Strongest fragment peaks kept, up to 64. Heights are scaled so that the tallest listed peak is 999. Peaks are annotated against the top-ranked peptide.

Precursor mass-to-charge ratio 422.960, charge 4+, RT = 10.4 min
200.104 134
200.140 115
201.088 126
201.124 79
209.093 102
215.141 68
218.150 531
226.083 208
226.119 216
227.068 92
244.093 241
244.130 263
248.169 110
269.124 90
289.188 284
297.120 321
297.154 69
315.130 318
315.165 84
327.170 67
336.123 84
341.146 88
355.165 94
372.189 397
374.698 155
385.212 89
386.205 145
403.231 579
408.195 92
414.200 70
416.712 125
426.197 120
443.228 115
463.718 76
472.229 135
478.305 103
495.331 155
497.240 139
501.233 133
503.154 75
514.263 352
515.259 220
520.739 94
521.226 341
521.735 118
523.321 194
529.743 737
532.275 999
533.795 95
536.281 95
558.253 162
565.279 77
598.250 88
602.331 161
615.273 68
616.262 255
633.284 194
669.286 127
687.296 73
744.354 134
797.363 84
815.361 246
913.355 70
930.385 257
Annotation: 218.150: y2, 289.188: y3, 403.231: y4, 532.275: y5, 244.130: b2, 372.189: b4, 501.233: b5, 616.262: b6, 744.354: b7, 408.195: b8 2+, 472.229: b9 2+, 529.743: b10 2+, 200.140: y2-H2O, 201.124: y2-NH3, 386.205: y4-NH3, 514.263: y5-H2O, 226.119: b2-H2O, 355.165: b4-NH3, 598.250: b6-H2O, 463.718: b9-NH3 2+, 520.739: b10-H2O 2+, 521.226: b10-NH3 2+, 200.104: int AQ, 201.088: int AE, 244.093: int QD, 315.130: int AQD, 315.165: int DKA, 414.200: int AQDV, 443.228: int DKAQ
Call: KN(deam)GAEDKAQDVENAAK, probability 98%
Molecular formula: C68H113N21O29; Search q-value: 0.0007; Measured neutral mass: 1687.811 Da

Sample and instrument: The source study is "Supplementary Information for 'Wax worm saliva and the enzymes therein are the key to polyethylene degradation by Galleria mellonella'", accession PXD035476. This sample is of Galleria mellonella origin. The study asks whether wax worm (Galleria mellonella larva) saliva and its enzymes oxidize and depolymerize polyethylene. Saliva proteins were profiled by shotgun proteomics, and fractions from size exclusion and ion exchange chromatography were analysed to narrow down candidate oxidases. The sample: material: saliva; time: larva; medium: beeswax. Proteins were digested with trypsin. Acquired on Q Exactive HF.